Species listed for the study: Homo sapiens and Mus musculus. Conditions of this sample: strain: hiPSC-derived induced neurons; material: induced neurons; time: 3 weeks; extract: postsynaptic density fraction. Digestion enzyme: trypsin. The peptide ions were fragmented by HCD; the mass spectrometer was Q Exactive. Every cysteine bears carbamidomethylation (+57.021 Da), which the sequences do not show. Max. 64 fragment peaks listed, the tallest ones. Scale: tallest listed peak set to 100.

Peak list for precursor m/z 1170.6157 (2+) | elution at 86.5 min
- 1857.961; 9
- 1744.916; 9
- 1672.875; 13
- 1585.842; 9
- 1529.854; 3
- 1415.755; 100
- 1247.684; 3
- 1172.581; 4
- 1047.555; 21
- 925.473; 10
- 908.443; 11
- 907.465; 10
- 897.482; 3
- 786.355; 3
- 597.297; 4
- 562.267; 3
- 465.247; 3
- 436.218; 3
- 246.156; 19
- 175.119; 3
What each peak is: 175.119 (y1 +R), 246.156 (y2 +A), 1047.555 (y9), 1247.684 (y11 +SL), 1415.755 (y13 +PA), 1585.842 (y15 +GI), 1672.875 (y16 +S), 1857.961 (y18 +NA), 597.297 (b7), 925.473 (b11), 465.247 (b6-H2O), 907.465 (b11-H2O), 908.443 (b11-NH3), 897.482 (a11)
ID: ASGPGLNASGIPASLPVEFTIDAR
Certainty: 90%
Modifications: none | Chemical formula: C103H166N28O34 | Calculated monoisotopic mass: 2339.2121 Da | Error: +2.0 ppm | Bonds covered: 9 of 23